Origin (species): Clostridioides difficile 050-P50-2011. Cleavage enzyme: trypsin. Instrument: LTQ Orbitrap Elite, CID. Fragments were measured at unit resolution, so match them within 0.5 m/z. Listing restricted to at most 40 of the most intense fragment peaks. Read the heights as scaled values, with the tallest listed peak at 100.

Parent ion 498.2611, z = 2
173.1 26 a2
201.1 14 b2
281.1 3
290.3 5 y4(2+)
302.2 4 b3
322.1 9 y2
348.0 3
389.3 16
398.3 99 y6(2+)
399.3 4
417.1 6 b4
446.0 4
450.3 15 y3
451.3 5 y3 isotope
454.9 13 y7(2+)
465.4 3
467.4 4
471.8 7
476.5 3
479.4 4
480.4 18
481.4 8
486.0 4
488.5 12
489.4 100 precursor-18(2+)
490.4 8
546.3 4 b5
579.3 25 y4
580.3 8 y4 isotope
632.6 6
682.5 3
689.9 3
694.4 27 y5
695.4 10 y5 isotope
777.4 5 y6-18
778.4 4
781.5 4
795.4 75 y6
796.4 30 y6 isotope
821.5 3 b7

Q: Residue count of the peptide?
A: 8 residues in total.

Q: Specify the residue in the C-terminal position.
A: R, that is, arginine.

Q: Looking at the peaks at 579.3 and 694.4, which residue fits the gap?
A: A gap of 115.1 fits aspartate (D), residue mass 115.0.

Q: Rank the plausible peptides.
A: SLTDEKFR (high, 99%)

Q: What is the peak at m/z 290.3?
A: The signal at m/z 290.3 corresponds to y4(2+), namely the last 4 residues (EKFR), charge 2+.

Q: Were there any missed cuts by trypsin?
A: 1, located after K6.